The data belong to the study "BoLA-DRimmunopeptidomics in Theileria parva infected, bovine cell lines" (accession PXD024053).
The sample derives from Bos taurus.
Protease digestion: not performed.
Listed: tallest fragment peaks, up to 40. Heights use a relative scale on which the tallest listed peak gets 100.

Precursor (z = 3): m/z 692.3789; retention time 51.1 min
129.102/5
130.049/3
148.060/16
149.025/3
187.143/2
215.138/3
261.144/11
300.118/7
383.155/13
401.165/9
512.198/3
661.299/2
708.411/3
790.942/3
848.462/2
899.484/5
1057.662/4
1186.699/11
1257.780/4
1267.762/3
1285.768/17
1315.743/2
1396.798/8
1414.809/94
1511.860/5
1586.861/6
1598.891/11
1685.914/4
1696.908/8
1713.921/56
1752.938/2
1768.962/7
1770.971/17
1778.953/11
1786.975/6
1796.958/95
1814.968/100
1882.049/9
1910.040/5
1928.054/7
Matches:
1. KTLTGKTITLEVEPSDTIE [very high, 99%]
Molecular formula: C90H155N21O34; Explained intensity: 85%; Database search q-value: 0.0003
Fragment matches: 148.060 -> y1; 261.144 -> y2; 661.299 -> y6; 1057.662 -> b10; 1186.699 -> b11; 1285.768 -> b12; 1414.809 -> b13; 1511.860 -> b14; 1598.891 -> b15; 1713.921 -> b16; 1814.968 -> b17; 1928.054 -> b18; 130.049 -> y1-H2O; 1267.762 -> b12-H2O; 1396.798 -> b13-H2O; 790.942 -> b15-H2O²⁺; 1696.908 -> b16-NH3; 848.462 -> b16-H2O²⁺; 1796.958 -> b17-H2O; 1910.040 -> b18-H2O; 1257.780 -> a12; 1786.975 -> a17; 187.143 -> internal TL-CO; 215.138 -> internal TL; 300.118 -> internal PSD; 401.165 -> internal PSDT